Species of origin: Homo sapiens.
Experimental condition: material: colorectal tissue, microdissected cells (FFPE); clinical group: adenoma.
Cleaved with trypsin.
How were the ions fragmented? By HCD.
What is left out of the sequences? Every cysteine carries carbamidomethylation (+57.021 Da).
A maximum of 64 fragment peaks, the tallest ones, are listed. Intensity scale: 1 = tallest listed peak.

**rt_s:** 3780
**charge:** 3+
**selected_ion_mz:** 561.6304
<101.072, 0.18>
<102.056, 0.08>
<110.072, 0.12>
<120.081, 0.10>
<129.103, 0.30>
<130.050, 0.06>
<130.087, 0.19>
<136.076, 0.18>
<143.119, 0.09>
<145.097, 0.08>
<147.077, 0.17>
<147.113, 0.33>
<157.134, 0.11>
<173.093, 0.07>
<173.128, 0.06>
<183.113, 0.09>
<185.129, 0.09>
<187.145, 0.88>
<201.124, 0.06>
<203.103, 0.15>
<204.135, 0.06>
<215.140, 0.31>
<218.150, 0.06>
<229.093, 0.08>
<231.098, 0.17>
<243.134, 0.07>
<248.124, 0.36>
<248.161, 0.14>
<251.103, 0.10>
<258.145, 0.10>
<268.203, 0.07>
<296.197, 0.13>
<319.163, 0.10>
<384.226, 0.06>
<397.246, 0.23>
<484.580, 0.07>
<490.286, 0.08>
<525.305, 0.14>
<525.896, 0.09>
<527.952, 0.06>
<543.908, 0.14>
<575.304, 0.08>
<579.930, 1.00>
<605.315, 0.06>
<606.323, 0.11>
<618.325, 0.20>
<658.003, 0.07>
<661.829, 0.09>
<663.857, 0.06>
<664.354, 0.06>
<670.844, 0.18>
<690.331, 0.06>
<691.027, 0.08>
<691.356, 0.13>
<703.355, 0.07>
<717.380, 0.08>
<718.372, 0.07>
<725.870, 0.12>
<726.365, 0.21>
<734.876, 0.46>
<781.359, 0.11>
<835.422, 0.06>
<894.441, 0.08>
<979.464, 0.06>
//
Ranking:
- TLQELRAHEN[+0.9840]EITK (99%)
Modified residues: deamidation on N10
Calculated mass: 1681.8635 Da
Precursor error: +3.5 ppm
Explained intensity: 41%
Backbone bonds with an ion: 8 of 13
From protein: Decorin (DCN, P07585)
Species: Homo sapiens
Observed mass: 1681.869 Da
Order taken from the database: T1-L2, L5-E9
Matched peaks: 187.15 = a2 | 734.88 = y12++ | 147.11 = y1 | 215.14 = b2 | 129.10 = y1-H2O | 726.37 = y12-NH3++ | 130.09 = y1-NH3 | 101.07 = immonium Q | 670.84 = y11++ | 248.16 = y2 | 725.87 = y12-H2O++ | 110.07 = immonium H | 606.32 = y10++ | 661.83 = b11++ | 102.06 = immonium E | 490.29 = y4 | 718.37 = b12++ | 605.32 = y5